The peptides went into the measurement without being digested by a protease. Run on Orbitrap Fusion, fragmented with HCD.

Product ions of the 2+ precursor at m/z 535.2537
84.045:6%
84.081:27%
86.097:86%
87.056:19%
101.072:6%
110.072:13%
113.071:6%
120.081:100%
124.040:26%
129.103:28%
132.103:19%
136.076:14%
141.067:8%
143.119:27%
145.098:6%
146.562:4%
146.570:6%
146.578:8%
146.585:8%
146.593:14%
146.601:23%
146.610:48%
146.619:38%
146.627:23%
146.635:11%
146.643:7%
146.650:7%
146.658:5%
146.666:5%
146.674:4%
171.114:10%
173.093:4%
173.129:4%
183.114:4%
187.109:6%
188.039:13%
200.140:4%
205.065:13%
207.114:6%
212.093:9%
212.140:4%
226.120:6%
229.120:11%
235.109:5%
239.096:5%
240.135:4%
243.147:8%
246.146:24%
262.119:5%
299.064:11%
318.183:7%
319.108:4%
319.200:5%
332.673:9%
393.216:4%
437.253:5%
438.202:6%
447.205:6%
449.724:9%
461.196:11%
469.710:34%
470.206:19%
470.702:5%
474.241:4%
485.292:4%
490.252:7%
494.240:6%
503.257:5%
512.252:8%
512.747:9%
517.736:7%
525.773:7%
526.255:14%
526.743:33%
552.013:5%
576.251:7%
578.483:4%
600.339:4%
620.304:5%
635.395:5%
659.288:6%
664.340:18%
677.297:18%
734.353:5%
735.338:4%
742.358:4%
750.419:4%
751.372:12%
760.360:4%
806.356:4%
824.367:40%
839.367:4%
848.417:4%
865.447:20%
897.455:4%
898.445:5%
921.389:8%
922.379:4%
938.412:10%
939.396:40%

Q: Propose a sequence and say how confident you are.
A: GM[+15.9949]NKETFNL (99%)

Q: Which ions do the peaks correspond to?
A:
132.103: y1
246.146: y2
393.216: y3
865.447: y7
205.065: b2
319.108: b3
447.205: b4
576.251: b5
677.297: b6
824.367: b7
938.412: b8
469.710: b8^2
229.120: y2-NH3
848.417: y7-NH3
141.067: b2-CH4SO
512.252: b5-CH4SO
659.288: b6-H2O
806.356: b7-H2O
921.389: b8-NH3
461.196: b8-NH3^2
503.257: p-CH4SO^2
526.255: p-H2O^2
526.743: p-NH3^2
84.045: E-H2O immonium
84.081: K-NH3 immonium
86.097: L/I immonium
87.056: N immonium
120.081: F immonium

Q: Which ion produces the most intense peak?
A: Ion: F immonium. m/z: 120.081. Corresponds to the immonium ion of phenylalanine.

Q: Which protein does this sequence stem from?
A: T-complex protein 11-like protein 2 (TCP11L2, Q8N4U5), residues 377 to 385.

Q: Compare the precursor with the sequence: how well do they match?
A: That is an error of +1.7 ppm, since the calculated m/z is 535.2528.